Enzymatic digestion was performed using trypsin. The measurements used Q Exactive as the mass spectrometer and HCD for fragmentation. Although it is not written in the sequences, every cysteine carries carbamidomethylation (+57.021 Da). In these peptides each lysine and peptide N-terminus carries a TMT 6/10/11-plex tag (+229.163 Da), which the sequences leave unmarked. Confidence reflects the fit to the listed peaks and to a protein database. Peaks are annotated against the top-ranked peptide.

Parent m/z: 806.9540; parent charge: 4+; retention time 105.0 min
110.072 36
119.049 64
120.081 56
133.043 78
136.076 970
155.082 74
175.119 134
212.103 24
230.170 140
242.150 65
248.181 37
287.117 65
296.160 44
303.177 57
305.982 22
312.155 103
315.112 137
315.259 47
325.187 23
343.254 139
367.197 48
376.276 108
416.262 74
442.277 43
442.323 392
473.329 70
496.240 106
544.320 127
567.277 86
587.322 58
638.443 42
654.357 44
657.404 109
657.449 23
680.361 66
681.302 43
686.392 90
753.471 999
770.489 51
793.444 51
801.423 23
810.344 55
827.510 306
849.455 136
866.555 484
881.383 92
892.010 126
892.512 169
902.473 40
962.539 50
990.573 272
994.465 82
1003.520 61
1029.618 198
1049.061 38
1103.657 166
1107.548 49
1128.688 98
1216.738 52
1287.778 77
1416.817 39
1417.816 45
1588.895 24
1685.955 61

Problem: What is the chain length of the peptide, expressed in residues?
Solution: 27 residues.

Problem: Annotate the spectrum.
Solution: 175.119 is y1, 303.177 is y2, 416.262 is y3, 544.320 is y4, 657.404 is y5, 770.489 is y6, 827.510 is y7, 990.573 is y8, 1103.657 is y9, 1216.738 is y10, 1287.778 is y11, 1416.817 is y12, 1588.895 is y14, 1685.955 is y15, 892.010 is y16++, 1049.061 is y19++, 343.254 is b1, 442.323 is b2, 638.443 is b4, 753.471 is b5, 866.555 is b6, 1029.618 is b7, 1128.688 is b8, 315.259 is a1, 155.082 is int(PG), 242.150 is int(LQ), 296.160 is int(PPT), 312.155 is int(PVD), 315.112 is int(PGC), 367.197 is int(PPTA), 496.240 is int(PPTAE), 567.277 is int(PPTAEA), 133.043 is Imm-C(cam), 136.076 is Imm-Y, 230.170 is cleaved tag, 892.512 is y16++ isotope, 1417.816 is y12 isotope

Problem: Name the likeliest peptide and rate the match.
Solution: IVPVDIYVPGCPPTAEALLYGILQLQR
ID confidence: almost certain, 99%
Also possible: nothing close

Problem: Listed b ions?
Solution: b1, b2, b4, b5, b6, b7 and b8.

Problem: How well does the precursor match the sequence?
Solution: The m/z calculates to 806.9543, so the error is -0.4 ppm.

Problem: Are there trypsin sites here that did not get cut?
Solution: The peptide contains none.

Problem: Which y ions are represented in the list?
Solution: y1, y2, y3, y4, y5, y6, y7, y8, y9, y10, y11, y12, y14, y15, y16 and y19.